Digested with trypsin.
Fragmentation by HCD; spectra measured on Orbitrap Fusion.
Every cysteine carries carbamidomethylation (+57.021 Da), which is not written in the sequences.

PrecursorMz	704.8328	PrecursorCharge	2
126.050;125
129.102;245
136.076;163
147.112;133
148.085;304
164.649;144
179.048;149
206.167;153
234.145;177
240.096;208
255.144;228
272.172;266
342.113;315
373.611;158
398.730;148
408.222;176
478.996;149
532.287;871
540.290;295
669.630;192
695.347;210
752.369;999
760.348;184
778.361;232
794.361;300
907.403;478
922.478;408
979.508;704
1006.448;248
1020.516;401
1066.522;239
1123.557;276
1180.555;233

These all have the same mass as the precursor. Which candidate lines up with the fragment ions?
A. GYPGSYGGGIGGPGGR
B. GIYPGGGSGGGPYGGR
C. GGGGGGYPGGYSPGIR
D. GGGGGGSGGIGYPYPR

Answer: D
Matched b and y fragment ions: 0 for A, 0 for B, 3 for C and 9 for D.

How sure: firm, 99%
Fragment ions: y2 at 272.172 | y4 at 532.287 | y5 at 695.347 | y6 at 752.369 | y8 at 922.478 | y9 at 979.508 | y10 at 1066.522 | y11 at 1123.557 | y12 at 1180.555 | y2-17 at 255.144 | imm Y at 136.076